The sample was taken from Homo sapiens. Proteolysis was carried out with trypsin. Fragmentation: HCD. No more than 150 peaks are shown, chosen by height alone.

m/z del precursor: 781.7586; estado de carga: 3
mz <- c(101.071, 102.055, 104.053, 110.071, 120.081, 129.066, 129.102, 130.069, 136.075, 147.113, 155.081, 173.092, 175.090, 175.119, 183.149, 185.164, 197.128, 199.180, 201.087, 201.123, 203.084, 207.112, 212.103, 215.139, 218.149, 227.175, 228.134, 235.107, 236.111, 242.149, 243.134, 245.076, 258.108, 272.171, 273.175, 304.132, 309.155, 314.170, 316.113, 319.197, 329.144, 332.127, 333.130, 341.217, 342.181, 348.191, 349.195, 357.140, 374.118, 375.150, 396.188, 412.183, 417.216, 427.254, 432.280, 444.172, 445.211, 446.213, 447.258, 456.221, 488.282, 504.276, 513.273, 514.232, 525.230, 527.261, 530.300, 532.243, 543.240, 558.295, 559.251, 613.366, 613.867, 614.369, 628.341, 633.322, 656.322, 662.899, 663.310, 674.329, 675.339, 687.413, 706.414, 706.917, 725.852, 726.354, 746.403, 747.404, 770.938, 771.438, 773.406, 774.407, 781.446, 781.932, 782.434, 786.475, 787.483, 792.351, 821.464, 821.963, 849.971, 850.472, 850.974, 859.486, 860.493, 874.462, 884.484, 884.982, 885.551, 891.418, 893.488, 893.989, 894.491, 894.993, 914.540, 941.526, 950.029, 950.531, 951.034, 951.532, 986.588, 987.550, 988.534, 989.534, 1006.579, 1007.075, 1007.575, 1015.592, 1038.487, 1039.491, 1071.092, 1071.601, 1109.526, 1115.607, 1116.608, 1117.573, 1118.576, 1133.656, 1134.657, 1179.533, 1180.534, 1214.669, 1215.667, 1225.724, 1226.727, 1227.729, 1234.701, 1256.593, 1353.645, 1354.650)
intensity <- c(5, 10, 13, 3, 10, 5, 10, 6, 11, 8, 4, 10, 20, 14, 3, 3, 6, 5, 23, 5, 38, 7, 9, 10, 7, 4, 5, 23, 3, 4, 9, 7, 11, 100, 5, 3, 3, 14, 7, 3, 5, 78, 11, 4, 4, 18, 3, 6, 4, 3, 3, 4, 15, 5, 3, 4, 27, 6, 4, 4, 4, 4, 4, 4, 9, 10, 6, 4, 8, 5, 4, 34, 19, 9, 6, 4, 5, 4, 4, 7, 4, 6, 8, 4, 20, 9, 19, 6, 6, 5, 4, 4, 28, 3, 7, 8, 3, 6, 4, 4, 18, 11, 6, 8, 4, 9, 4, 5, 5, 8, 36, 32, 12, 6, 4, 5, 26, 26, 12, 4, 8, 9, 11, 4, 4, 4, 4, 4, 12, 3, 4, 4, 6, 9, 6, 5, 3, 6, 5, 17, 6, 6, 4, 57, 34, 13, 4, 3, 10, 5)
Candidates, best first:
1) MAEILSGTESVPLTQVAKEALR | very strong
Mods: none; Molecular formula: C101H175N27O34S; Monoisotopic mass: 2342.2515 Da; Explained intensity: 49%; Taxon: Homo sapiens; Precursor neutral mass: 2342.254 Da; Stretches of unproven order: M1-A2, P12-L13, A17-K18, E19-L21
Assignments:
175.119 → y1
488.282 → y4
687.413 → y6
786.475 → y7
914.540 → y8
1015.592 → y9
1225.724 → y11
613.366 → y11++
662.899 → y12++
706.414 → y13++
770.938 → y14++
821.464 → y15++
849.971 → y16++
893.488 → y17++
950.029 → y18++
1006.579 → y19++
1071.092 → y20++
203.084 → b2
332.127 → b3
445.211 → b4
558.295 → b5
884.484 → y17-H2O++
884.982 → y17-NH3++
175.090 → a2
304.132 → a3
417.216 → a4
530.300 → a5
314.170 → internal AEI
375.150 → internal SGTE
427.254 → internal AEIL
101.071 → imm. Q
102.055 → imm. E
104.053 → imm. M
333.130 → b3 isotope
446.213 → b4 isotope
613.867 → y11++ isotope
614.369 → y11++ 2nd isotope
706.917 → y13++ isotope
771.438 → y14++ isotope
787.483 → y7 isotope
821.963 → y15++ isotope
850.472 → y16++ isotope
850.974 → y16++ 2nd isotope
893.989 → y17++ isotope
894.491 → y17++ 2nd isotope
894.993 → y17++ 3rd isotope
950.531 → y18++ isotope
951.034 → y18++ 2nd isotope
951.532 → y18++ 3rd isotope
1007.075 → y19++ isotope
1007.575 → y19++ 2nd isotope
1071.601 → y20++ isotope
1226.727 → y11 isotope
1227.729 → y11 2nd isotope